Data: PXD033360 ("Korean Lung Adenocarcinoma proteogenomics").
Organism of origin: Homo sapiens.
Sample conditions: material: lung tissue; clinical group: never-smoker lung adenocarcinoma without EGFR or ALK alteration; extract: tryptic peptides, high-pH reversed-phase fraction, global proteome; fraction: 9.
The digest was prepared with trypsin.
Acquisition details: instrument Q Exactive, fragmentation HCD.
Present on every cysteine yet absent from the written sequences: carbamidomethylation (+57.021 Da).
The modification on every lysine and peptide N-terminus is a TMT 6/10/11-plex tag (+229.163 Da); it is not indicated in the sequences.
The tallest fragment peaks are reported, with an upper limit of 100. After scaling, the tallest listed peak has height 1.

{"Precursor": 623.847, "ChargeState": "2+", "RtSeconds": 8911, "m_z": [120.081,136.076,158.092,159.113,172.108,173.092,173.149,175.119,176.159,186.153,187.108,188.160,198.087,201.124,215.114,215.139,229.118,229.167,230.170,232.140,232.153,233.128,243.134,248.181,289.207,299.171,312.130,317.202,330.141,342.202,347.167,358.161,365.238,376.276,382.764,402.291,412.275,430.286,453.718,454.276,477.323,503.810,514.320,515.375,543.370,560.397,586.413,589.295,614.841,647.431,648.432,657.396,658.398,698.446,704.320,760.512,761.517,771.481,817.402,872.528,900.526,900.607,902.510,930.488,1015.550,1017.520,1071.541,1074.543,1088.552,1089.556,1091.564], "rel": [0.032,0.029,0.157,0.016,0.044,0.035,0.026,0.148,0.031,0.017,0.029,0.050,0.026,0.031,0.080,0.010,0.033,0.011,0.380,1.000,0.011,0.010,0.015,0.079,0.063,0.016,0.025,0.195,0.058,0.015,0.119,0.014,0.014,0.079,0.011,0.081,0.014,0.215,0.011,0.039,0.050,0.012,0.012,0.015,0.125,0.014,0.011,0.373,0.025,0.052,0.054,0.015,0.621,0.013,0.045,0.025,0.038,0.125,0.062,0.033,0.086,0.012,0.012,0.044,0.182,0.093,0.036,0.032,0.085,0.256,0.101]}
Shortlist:
- SLLDLEN(deam)GR, 99%
Mods: deamidation on N7 | Elemental formula: C50[13C]4H92N13[15N]O19 | Theoretical neutral mass: 1245.6768 Da | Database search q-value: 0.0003 | Neutral mass: 1245.679 Da | Residues whose order the peaks leave open: none
Ions assigned:
175.119,y1+ +R
232.140,y2+ +G
347.167,y3+ +N(deam)
589.295,y5+ +LE
704.320,y6+ +D
817.402,y7+ +L
930.488,y8+ +L
317.202,b1+ +S
430.286,b2+ +L
543.370,b3+ +L
658.398,b4+ +D
771.481,b5+ +L
900.526,b6+ +E
1015.550,b7+ +N(deam)
158.092,y1-NH3+
215.114,y2-NH3+
330.141,y3-NH3+
412.275,b2-H2O+
289.207,a1+
402.291,a2+
515.375,a3+
872.528,a6+
614.841,precursor-H2O++
201.124,int. LD-CO
215.139,int. LE-CO
229.118,int. LD
243.134,int. LE
342.202,int. LLD
358.161,int. DLE
230.170,tag ion